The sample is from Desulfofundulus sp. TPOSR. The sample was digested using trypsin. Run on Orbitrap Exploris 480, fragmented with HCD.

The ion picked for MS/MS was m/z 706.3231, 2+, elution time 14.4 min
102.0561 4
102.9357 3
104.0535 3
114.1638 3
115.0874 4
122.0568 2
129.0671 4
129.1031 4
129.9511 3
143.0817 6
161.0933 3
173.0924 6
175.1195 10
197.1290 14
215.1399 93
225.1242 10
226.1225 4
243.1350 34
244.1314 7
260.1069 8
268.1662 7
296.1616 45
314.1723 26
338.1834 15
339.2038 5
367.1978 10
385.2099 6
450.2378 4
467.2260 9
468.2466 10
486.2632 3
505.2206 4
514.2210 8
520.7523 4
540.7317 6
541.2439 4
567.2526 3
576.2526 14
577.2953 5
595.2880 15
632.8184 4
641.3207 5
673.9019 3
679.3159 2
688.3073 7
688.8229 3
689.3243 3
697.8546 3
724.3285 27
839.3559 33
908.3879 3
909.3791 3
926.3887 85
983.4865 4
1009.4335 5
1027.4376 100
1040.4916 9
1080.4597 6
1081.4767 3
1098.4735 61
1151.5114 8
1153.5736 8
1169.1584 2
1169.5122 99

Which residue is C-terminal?
Arginine (R).

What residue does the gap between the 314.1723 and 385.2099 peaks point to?
With a residue mass of 71.0371, alanine (A) matches the gap of 71.0376.

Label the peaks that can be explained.
y8 1027.4376 | y10 1169.5122 | a2 215.1399 | y7 926.3887 | y9 1098.4735 | b3-H2O 296.1616 | b2 243.1350 | y6 839.3559 | y5 724.3285 | b3 314.1723 | y2 338.1834 | y4 595.2880 | y10-H2O^2+ 576.2526 | b5-H2O 468.2466 | b4-H2O 367.1978 | b2-H2O 225.1242 | y1 175.1195 | y3 467.2260 | y10-H2O 1151.5114 | y8^2+ 514.2210 | int AAT 244.1314 | y9-H2O^2+ 540.7317 | b4 385.2099 | int AT 173.0924 | int AA 143.0817 | y9-H2O 1080.4597 | y8-H2O 1009.4335 | y8-H2O^2+ 505.2206 | a1 102.0561 | int AA-CO 115.0874

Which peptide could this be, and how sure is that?
- EIAATSDEQEYR (prob. 99%)

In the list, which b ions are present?
b2, b3 and b4.

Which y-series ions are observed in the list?
y1, y2, y3, y4, y5, y6, y7, y8, y9 and y10.